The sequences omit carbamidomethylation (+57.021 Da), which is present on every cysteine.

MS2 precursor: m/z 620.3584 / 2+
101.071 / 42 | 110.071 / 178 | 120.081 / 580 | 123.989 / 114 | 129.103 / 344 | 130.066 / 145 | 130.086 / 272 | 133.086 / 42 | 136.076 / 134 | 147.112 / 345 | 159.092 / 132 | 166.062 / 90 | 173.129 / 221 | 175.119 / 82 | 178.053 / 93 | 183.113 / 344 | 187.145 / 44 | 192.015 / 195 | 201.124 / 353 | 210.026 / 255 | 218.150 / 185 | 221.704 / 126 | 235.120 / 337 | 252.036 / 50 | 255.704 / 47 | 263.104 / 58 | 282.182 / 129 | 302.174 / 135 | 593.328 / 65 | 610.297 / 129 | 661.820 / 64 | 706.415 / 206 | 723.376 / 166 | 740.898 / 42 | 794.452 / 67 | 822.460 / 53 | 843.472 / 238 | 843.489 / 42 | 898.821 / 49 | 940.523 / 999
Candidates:
* VTVPHIDFLAK (firm, 99%)
Modifications: none
Monoisotopic mass: 1238.7023 Da
Error: -0.0 ppm
Bond coverage: 7 of 10
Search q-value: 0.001
Measured neutral mass: 1238.702 Da
Assigned peaks: imm H = 110.071 | imm F = 120.081 | y1-H2O = 129.103 | y1-NH3 = 130.086 | y1 = 147.112 | a2 = 173.129 | b2-H2O = 183.113 | b2 = 201.124 | y2 = 218.150 | int PH = 235.120 | int DF = 263.104 | b3-H2O = 282.182 | y5 = 593.328 | int PHIDF = 610.297 | y6 = 706.415 | y7 = 843.472 | y8 = 940.523

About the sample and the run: Proteins were digested with trypsin. Spectra from Orbitrap Fusion. Fragment m/z values are singly charged equivalents where a charge could be assigned, and as recorded otherwise.